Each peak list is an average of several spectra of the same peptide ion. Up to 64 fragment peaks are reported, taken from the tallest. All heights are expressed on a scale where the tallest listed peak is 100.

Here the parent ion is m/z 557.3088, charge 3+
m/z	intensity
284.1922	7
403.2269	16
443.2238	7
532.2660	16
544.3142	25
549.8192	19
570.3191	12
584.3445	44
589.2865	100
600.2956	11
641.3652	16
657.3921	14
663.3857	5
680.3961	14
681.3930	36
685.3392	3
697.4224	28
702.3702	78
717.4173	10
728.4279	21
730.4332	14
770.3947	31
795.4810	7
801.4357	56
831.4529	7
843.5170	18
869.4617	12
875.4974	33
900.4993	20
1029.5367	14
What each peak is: 403.2269 -> y3+ +VER, 532.2660 -> y4+ +E, 589.2865 -> y5+ +G, 702.3702 -> y6+ +I, 801.4357 -> y7+ +V, 900.4993 -> y8+ +V, 1029.5367 -> y9+ +E, 284.1922 -> b3+ +AVL, 570.3191 -> b7+, 770.3947 -> b9+ +AE, 869.4617 -> b10+ +V, 685.3392 -> y6-NH3+
Rank 1: AVLAASGAEVVIGEVER
Confidence: 99%
Not ruled out: nothing close
Modifications: none
Molecular formula: C72H124N20O25
Calculated monoisotopic mass: 1668.9046 Da
Backbone bonds with an ion: 9 of 16
Organism: Zea mays

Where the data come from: Origin (species): Zea mays. Tandem mass spectra were obtained by CID.